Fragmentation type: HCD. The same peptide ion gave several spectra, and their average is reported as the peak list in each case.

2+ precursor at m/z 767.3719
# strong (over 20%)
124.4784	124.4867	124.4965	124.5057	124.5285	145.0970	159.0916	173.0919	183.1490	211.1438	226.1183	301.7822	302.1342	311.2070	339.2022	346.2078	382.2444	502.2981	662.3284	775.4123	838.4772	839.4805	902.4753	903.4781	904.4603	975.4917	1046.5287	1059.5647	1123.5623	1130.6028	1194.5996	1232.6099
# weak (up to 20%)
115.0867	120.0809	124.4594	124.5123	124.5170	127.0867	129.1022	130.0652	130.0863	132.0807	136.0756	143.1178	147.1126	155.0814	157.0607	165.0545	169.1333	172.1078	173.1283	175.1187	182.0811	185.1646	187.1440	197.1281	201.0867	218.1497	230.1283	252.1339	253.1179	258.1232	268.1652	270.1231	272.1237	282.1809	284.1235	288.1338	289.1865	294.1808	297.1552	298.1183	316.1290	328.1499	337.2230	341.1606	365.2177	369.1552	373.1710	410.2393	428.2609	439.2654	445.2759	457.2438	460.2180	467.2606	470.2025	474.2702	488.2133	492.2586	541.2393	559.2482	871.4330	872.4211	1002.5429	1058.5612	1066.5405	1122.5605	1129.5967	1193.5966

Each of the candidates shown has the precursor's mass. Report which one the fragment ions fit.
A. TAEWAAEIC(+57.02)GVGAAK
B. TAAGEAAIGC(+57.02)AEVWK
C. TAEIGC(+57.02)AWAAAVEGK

Answer: A
Matched ions (b and y): 17 for A, 2 for B and 5 for C.

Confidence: 99%
Fragment annotation: 129.1022 is y1-H2O | 130.0863 is y1-NH3 | 145.0970 is a2 | 147.1126 is y1 | 155.0814 is b2-H2O | 159.0916 is immonium W | 173.0919 is b2 | 218.1497 is y2 | 272.1237 is internal AAE | 284.1235 is b3-H2O | 289.1865 is y3 | 302.1342 is b3 | 346.2078 is y4 | 445.2759 is y5 | 460.2180 is a4 | 470.2025 is b4-H2O | 488.2133 is b4 | 502.2981 is y6 | 541.2393 is b5-H2O | 559.2482 is b5 | 662.3284 is y7 | 775.4123 is y8 | 872.4211 is b8 | 904.4603 is y9 | 975.4917 is y10 | 1046.5287 is y11 | 1232.6099 is y12